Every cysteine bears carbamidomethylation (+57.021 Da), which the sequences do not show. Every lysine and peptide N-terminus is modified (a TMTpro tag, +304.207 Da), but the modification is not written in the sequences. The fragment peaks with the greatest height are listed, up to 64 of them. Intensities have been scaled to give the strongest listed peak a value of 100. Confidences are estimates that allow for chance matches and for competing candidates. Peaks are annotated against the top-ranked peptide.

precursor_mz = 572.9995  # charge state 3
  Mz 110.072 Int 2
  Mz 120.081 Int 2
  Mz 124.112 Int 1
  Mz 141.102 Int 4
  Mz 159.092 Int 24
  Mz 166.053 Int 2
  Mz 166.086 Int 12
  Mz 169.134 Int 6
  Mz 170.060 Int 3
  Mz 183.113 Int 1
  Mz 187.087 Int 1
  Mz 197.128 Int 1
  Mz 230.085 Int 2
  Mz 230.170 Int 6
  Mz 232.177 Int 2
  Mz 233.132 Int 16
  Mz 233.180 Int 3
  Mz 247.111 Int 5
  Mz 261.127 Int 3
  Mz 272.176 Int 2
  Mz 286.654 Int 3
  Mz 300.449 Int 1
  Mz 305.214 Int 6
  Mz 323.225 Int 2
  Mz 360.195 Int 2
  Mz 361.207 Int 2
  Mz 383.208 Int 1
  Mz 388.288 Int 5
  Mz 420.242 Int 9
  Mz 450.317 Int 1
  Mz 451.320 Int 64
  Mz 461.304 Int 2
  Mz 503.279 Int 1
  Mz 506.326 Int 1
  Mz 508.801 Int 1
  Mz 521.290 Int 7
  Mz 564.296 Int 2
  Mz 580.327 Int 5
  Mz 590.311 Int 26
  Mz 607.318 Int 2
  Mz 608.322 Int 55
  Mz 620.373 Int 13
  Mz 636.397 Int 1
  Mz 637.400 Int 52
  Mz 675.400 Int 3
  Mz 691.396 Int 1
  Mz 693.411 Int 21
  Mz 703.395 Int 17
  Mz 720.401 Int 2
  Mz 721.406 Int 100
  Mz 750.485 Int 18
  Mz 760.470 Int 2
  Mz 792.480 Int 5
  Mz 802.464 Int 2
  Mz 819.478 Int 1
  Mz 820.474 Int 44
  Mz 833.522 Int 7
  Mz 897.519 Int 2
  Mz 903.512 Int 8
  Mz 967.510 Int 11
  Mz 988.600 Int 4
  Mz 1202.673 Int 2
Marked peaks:
721.406	b4
451.320	y1
608.322	b3
637.400	y2
820.474	b5
590.311	b3-H2O
159.092	imm. W
693.411	a4
750.485	y3
703.395	b4-H2O
233.132	internal-M[Oxidation]L-CO
620.373	y2-NH3
967.510	b6
420.242	b1
903.512	b6-CH4SO
521.290	b2
833.522	y4-CH4SO
305.214	cleaved tag
580.327	a3
247.111	internal-VM[Oxidation]
792.480	a5
261.127	internal-M[Oxidation]L
897.519	y4
1202.673	b8-CH4SO
360.195	internal-LVM[Oxidation]
802.464	b5-H2O
503.279	b2-H2O
Leading candidate: DTSLVM[Oxidation]LWK
Match probability: 99%
Could also be: none
Mods: oxidation on M6
Molecular formula: C66[13C]14H131N13[15N]4O21S
Precursor error: -0.6 ppm
Share of listed intensity explained: 85%
Cleavages seen: 8 of 8
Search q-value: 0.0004
Protein match: Myomesin-2 (MYOM2, P54296)
Position in protein: 826-834
Protein's organism: Homo sapiens
Order not fixed by the main ion series: none

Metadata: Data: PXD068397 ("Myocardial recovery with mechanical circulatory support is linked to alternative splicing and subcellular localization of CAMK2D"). The sample originates from Homo sapiens. For digestion, trypsin was used. Tandem mass spectra were obtained on Q Exactive HF-X. The software merged each recognised isotope cluster into one peak at charge 1.